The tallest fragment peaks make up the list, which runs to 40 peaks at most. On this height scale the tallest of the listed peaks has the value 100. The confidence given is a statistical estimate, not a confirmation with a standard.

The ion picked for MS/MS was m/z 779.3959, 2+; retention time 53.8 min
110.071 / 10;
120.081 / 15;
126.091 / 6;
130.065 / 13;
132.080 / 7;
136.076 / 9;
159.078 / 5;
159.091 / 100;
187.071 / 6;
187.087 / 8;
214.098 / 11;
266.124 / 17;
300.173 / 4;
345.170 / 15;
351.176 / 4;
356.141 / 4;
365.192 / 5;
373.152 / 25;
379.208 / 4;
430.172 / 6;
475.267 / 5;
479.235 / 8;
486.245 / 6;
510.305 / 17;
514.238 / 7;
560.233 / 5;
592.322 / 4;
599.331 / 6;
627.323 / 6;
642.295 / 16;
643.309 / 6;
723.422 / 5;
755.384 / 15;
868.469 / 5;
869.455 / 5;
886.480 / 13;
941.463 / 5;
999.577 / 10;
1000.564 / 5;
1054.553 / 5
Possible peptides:
* GEWWLYNVHQLL, 99%
Elemental formula: C76H104N18O18
Precursor error: -0.2 ppm
Cleavages seen: 6 of 11
Observed mass: 1556.777 Da
Peptide ends: one end was not made by the enzyme
Peak assignments: imm. H = 110.071 | imm. Y = 136.076 | a2+ = 159.078 | imm. W = 159.091 | b2+ = 187.071 | internal HQ = 266.124 | internal WL = 300.173 | internal NVH = 351.176 | internal VHQ = 365.192 | b3+ = 373.152 | internal HQL = 379.208 | internal NVHQ = 479.235 | y4+ = 510.305 | internal YNVH = 514.238 | y6+ = 723.422 | y7-NH3+ = 869.455 | y7+ = 886.480 | y8+ = 999.577

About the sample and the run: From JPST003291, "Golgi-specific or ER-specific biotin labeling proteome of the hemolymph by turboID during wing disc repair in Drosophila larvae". The sample comes from Drosophila melanogaster. The study asks which fat body-derived humoral proteins, secreted through the Golgi, support wing imaginal disc repair in Drosophila larvae. Golgi-targeted (Mgat2-V5-TurboID), ER-targeted (BirA*G3-ER) or cytosolic (V5-TurboID) biotin ligases were expressed in the fat body. Biotinylated hemolymph proteins were profiled at 0 h and 6 h after genetic wing disc ablation, or without ablation, in three biological replicates. Sample conditions: material: larval hemolymph; genotype: fat body Mgat2-V5-TurboID (Golgi-targeted); treatment: wing disc ablation. Enzyme: trypsin. Acquired on Q Exactive with HCD.